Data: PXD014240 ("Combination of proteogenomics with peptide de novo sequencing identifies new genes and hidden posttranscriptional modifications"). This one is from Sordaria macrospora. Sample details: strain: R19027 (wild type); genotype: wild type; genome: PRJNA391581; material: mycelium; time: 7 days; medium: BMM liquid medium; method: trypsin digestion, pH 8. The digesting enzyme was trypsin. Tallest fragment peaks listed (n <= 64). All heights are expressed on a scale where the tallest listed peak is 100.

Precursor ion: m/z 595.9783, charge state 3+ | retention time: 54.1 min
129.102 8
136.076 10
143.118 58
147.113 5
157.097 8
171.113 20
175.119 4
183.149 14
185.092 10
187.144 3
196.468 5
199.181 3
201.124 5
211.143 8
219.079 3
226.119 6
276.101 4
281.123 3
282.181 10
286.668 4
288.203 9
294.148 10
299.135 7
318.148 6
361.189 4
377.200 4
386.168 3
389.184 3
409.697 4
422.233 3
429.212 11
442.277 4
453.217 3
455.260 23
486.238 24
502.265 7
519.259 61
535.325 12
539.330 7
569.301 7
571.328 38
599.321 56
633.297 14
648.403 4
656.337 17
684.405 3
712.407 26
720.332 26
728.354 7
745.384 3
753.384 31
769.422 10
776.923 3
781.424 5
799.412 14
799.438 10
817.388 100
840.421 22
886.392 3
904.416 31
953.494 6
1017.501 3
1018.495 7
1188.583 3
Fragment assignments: [(147.113, "y1"), (294.148, "y2"), (519.259, "y4"), (633.297, "y5"), (720.332, "y6"), (817.388, "y7"), (904.416, "y8"), (1017.501, "y9"), (171.113, "b2"), (599.321, "b6"), (656.337, "b7"), (769.422, "b8"), (129.102, "y1-H2O"), (455.260, "y4-CH4SO"), (569.301, "y5-CH4SO"), (753.384, "y7-CH4SO"), (840.421, "y8-CH4SO"), (799.412, "y15-H2O 2+"), (535.325, "b6-CH4SO"), (143.118, "a2"), (571.328, "a6"), (157.097, "int(SP-CO)"), (183.149, "int(PL-CO)"), (185.092, "int(SP)"), (201.124, "int(IS)"), (211.143, "int(PL)"), (219.079, "int(AM[+15.9949])"), (226.119, "int(PQ)"), (276.101, "int(QM[+15.9949])"), (281.123, "int(PSN-H2O)"), (282.181, "int(PLA)"), (299.135, "int(PSN)"), (318.148, "int(M[+15.9949]GL)"), (386.168, "int(SPSN)"), (389.184, "int(LAM[+15.9949]G)"), (486.238, "int(PLAM[+15.9949]G)")]
Proposed peptides:
1. AVPLAM[+15.9949]GLISPSNPQM[+15.9949]K: secure, 99%
Theoretical neutral mass: 1784.9165 Da
Bond coverage: 11 of 16
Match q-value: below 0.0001
Source protein: 26S proteasome regulatory subunit RPN1 (SMACR_04798, A0A8S9A7L0)
Organism: Sordaria macrospora
Order not fixed by the main ion series: A1-V2, P3-M6, P14-Q15